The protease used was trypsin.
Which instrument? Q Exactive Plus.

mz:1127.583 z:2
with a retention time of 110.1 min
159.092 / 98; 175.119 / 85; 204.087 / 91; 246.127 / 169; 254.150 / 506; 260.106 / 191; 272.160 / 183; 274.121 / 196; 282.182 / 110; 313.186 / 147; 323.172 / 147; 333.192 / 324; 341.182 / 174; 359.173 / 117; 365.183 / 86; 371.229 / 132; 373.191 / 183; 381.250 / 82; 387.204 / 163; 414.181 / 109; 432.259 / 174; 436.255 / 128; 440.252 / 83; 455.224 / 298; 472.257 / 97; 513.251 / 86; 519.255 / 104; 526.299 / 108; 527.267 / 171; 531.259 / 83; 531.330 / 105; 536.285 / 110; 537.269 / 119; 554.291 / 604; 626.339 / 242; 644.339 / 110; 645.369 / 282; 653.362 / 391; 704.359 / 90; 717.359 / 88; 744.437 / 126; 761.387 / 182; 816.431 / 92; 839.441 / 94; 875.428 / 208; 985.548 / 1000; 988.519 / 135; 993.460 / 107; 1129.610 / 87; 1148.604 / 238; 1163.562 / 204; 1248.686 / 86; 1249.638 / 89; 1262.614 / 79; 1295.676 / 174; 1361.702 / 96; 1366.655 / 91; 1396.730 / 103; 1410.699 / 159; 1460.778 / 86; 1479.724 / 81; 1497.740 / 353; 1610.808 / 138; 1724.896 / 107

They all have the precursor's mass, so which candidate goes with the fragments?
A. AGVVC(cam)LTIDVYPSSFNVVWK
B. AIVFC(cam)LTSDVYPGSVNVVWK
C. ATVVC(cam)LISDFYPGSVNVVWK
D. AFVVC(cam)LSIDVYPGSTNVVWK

The peptide is ATVVC(cam)LISDFYPGSVNVVWK (C). Ion types: b and y; matched: 4 for A, 8 for B, 16 for C and 6 for D.

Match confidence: firm
Fragment annotation: y2 (333.192) | y3 (432.259) | y4 (531.330) | y5 (645.369) | y6 (744.437) | y9 (985.548) | y10 (1148.604) | y11 (1295.676) | y12 (1410.699) | y13 (1497.740) | y14 (1610.808) | b3 (272.160) | b4 (371.229) | b5 (531.259) | b6 (644.339) | b12 (1366.655) | y13-H2O (1479.724) | b3-H2O (254.150) | b5-H2O (513.251) | b6-H2O (626.339) | int. C(cam)L-CO (246.127) | int. VC(cam) (260.106) | int. C(cam)L (274.121) | int. VNV (313.186) | int. PGSV (341.182) | int. VVC(cam) (359.173) | int. VC(cam)L (373.191) | int. C(cam)LI (387.204) | int. PGSVN (455.224) | int. VVC(cam)L (472.257) | int. PGSVNV (554.291) | immonium W (159.092)